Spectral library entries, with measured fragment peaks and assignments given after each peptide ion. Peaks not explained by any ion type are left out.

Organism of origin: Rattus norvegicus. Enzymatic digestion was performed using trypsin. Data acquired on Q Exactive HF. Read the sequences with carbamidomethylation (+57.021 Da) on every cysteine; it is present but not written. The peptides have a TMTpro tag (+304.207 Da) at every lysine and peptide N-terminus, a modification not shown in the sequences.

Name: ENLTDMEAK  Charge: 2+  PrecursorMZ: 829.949
305.21 <7> whole tag
406.26 <2> a(1)
434.26 <12> b(1)
451.32 <14> y(1)
520.31 <1> a(2)
522.36 <13> y(2)
548.30 <9> b(2)
633.39 <7> a(3)
651.40 <7> y(3)
661.38 <11> b(3)
744.42 <1> b(4)-18
762.43 <6> b(4)
782.44 <19> y(4)
820.94 <4> p-18^2+
859.45 <1> b(5)-18
860.43 <1> b(5)-17
877.46 <28> b(5)
897.47 <8> y(5)
980.50 <2> y(6)-18
998.51 <11> y(6)
1008.50 <9> b(6)
1109.55 <3> a(7)
1111.60 <4> y(7)
1120.51 <1> b(7)-17
1137.54 <17> b(7)
1190.56 <1> b(8)-18
1208.58 <10> b(8)
1225.64 <7> y(8)
1658.89 <100> p
Estimated confidence: 0.99

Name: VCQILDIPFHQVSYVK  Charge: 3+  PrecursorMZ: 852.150
110.07 <48> imm H
120.08 <13> imm F
136.08 <8> imm Y
266.12 <9> int HQ
305.21 <11> whole tag
376.29 <4> a(1)
382.19 <7> int PFH
404.28 <16> b(1)
451.32 <37> y(1)
510.25 <9> int PFHQ
550.39 <17> y(2)
564.31 <7> b(2)
609.31 <6> int PFHQV
692.37 <28> b(3)
713.45 <17> y(3)
777.46 <7> a(4)
800.48 <52> y(4)
805.46 <31> b(4)
899.55 <37> y(5)
918.54 <15> b(5)
1010.59 <7> y(6)-17
1027.61 <20> y(6)
1033.57 <100> b(6)
1118.66 <5> a(7)
1129.63 <5> b(7)-17
1146.65 <53> b(7)
1164.67 <19> y(7)
1311.75 <4> y(8)
1390.77 <17> b(9)
1408.79 <27> y(9)
1499.84 <8> a(10)
1521.88 <11> y(10)
1527.83 <13> b(10)
1627.90 <5> a(11)
1655.89 <21> b(11)
1754.96 <8> b(12)
1823.98 <7> b(13)-18
1841.99 <4> b(13)
1987.05 <4> b(14)-18
2554.44 <25> p
Estimated confidence: 0.99

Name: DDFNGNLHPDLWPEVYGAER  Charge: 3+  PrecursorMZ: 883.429
110.07 <100> imm H
120.08 <17> imm F
136.08 <7> imm Y
175.12 <16> y(1)
305.21 <8> whole tag
326.17 <14> int PDL
535.27 <18> b(2)
682.34 <16> b(3)
694.35 <12> y(6)
796.38 <10> b(4)
853.40 <24> b(5)
920.45 <33> y(8)
967.44 <80> b(6)
1052.53 <16> a(7)
1080.53 <72> b(7)
1106.53 <30> y(9)
1189.59 <6> a(8)
1190.60 <7> a(8) 13C
1217.59 <20> b(8)
1414.67 <6> y(12)-17
Estimated confidence: 0.99

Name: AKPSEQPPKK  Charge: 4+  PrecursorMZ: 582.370
305.21 <10> whole tag
376.25 <8> b(1)
451.32 <8> y(1)
780.56 <5> a(2)
808.55 <20> b(2)
980.67 <12> y(3)
1077.73 <52> y(4)
1121.68 <15> b(5)
1188.76 <5> y(5)-17
1205.79 <3> y(5)
1221.74 <11> a(6)
1249.74 <41> b(6)
1518.91 <20> y(8)
2326.45 <100> p
Estimated confidence: 0.99

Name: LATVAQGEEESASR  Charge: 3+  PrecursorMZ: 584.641
158.09 <4> y(1)-17
159.08 <5> int SA
175.12 <13> y(1)
187.07 <5> int GE
200.10 <9> int AQ
241.08 <6> int EE-18
245.12 <5> y(2)-17
259.09 <4> int EE
262.15 <6> y(2)
305.21 <10> whole tag
333.19 <7> y(3)
390.30 <5> a(1)
418.30 <21> b(1)
420.22 <25> y(4)
489.34 <32> b(2)
531.25 <4> y(5)-18
549.26 <23> y(5)
562.39 <6> a(3)
572.37 <63> b(3)-18
590.38 <100> b(3)
660.29 <7> y(6)-18
661.46 <9> a(4)
671.44 <27> b(4)-18
678.31 <35> y(6)
689.45 <56> b(4)
760.49 <32> b(5)
789.34 <5> y(7)-18
807.35 <20> y(7)
846.36 <7> y(8)-18
864.37 <100> y(8)
888.55 <3> b(6)
945.57 <4> b(7)
974.42 <16> y(9)-18
975.40 <30> y(9)-17
992.43 <24> y(9)
1063.46 <22> y(10)
Estimated confidence: 0.99